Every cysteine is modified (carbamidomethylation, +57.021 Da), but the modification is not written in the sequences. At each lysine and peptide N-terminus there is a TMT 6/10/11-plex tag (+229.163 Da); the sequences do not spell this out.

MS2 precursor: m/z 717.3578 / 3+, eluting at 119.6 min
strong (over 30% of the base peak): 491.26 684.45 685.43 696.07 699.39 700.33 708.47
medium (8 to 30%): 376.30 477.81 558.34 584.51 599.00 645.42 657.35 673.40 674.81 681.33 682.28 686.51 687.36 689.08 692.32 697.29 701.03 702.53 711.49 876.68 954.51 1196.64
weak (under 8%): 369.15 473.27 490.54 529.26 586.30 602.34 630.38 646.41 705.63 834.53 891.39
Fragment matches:
m/z 369.15: y3 +PPR
m/z 529.26: y4 +C
m/z 954.51: y8
m/z 477.81: y8++
m/z 681.33: b5
m/z 1196.64: b10
m/z 599.00: b10++
m/z 891.39: b15++
m/z 711.49: prec-H2O+++
Candidate sequences:
* LLPAGDGEDVPCPACPPR, probability 0.90
PTMs: only the fixed ones; Chemical formula: C89[13C]4H149N24[15N]O29S2; Calculated mass: 2149.0499 Da; Mass error: +0.8 ppm; Share of listed intensity explained: 16%; Cleavages seen: 4 of 17; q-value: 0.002; Protein's organism: Mus musculus

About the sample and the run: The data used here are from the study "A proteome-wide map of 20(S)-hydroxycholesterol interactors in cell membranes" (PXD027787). Sample origin: Mus musculus. Sample conditions: strain: NIH3T3; material: cell lysate; extract: biotinylated 20(S)-hydroxycholesterol probe pulldown; method: TMT6plex labelling, real-time search. Cleavage enzyme: trypsin. Frag. method: CID. The fragment scans are low resolution (about ±0.5 m/z).